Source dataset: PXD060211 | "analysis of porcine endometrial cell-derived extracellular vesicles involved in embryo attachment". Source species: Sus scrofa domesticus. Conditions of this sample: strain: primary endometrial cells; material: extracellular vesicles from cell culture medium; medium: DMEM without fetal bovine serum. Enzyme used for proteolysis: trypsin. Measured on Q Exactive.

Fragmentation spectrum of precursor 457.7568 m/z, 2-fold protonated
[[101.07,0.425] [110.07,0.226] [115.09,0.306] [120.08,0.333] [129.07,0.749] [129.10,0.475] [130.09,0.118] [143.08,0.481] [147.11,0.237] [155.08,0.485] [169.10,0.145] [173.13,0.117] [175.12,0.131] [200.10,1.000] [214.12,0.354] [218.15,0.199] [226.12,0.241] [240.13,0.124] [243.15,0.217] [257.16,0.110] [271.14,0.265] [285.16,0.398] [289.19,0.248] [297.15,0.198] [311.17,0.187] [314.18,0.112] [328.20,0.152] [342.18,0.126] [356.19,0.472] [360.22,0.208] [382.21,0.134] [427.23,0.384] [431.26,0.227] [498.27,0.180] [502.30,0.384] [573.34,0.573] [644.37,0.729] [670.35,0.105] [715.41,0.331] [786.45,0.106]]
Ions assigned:
mz,ion
147.11,y1
218.15,y2
289.19,y3
360.22,y4
431.26,y5
502.30,y6
573.34,y7
644.37,y8
715.41,y9
786.45,y10
129.07,b2
200.10,b3
271.14,b4
342.18,b5
129.10,y1-18
130.09,y1-17
101.07,a2
243.15,a4
314.18,a5
115.09,internal AA-28
143.08,internal AA
214.12,internal AAA
285.16,internal AAAA
ID: GAAAAAAAAAAK (0.99)
Modified residues: none; Elemental formula: C38H67N13O13; Calculated monoisotopic mass: 913.4981 Da; Precursor mass error: +1.0 ppm; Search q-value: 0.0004